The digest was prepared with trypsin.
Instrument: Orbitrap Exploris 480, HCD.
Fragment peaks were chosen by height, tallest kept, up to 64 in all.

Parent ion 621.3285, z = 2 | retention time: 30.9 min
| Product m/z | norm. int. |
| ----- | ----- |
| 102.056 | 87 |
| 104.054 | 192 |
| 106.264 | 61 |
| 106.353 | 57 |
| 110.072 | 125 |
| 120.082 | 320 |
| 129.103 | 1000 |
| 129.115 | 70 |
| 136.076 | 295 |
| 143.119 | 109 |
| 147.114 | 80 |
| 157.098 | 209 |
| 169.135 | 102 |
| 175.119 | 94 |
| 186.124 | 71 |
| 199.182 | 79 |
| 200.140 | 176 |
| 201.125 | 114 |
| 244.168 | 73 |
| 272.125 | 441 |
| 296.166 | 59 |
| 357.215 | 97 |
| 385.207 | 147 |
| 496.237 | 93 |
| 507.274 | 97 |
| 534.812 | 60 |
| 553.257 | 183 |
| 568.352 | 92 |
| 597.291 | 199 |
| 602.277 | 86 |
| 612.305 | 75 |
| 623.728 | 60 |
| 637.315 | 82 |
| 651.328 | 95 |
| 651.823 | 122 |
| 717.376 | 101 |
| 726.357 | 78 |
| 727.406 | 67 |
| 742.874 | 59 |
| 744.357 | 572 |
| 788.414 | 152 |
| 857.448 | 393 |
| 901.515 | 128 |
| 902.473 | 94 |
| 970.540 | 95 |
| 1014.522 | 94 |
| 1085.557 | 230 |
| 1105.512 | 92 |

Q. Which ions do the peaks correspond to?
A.
y1 +K: 147.11
y4 +EGY: 496.24
y5 +T: 597.29
y6 +F: 744.36
y7 +I: 857.45
y8 +L: 970.54
y9 +D: 1085.56
b2 +GV: 157.10
b3 +D: 272.13
b4 +L: 385.21
y6-H2O: 726.36
a2: 129.10
a4: 357.22
Imm-E: 102.06
Imm-F: 120.08
Imm-Y: 136.08

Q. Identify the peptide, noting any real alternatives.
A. GVDLIFTEGYK
P(correct): 99%
Lower-ranked matches: none

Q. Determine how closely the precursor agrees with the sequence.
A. From the calculated m/z, 621.3243, an error of +6.8 ppm follows.

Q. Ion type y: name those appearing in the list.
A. y1, y4, y5, y6, y7, y8 and y9.

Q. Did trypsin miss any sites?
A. None.

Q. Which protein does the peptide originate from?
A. Molybdopterin-guanine dinucleotide biosynthesis protein MobB (DEACI_0232, A0A8S0X706), residues 104 to 114.